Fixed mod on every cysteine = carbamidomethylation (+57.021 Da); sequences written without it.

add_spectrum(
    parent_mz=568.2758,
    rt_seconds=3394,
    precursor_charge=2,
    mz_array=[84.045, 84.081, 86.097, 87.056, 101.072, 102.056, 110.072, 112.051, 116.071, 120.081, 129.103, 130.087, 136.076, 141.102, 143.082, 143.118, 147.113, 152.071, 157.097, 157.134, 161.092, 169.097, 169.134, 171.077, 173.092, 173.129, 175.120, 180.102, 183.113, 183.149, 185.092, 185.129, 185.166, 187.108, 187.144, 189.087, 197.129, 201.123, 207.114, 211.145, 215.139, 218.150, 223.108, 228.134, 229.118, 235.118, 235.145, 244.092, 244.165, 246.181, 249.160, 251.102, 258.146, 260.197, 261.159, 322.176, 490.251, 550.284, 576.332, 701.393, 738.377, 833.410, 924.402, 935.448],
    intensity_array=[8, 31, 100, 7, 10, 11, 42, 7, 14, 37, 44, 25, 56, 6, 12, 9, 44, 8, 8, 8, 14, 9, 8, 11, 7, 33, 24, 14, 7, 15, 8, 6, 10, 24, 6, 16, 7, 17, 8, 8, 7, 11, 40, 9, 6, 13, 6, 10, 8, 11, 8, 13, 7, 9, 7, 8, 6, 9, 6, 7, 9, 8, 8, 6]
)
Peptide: SYFPHEIDK
How sure: 55%
Peaks accounted for:
- y1+, 147.11
- y6+, 738.38
- b2+, 251.10
- y1-H2O+, 129.10
- y1-NH3+, 130.09
- a2+, 223.11
- E-H2O immonium, 84.05
- K-NH3 immonium, 84.08
- L/I immonium, 86.10
- E immonium, 102.06
- H immonium, 110.07
- F immonium, 120.08
- Y immonium, 136.08

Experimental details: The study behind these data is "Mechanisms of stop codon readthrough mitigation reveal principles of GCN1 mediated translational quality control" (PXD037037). The study's record names Caenorhabditis elegans and Homo sapiens. The sample was digested using trypsin. Instrument used: Q Exactive HF. Fragmentation used: HCD.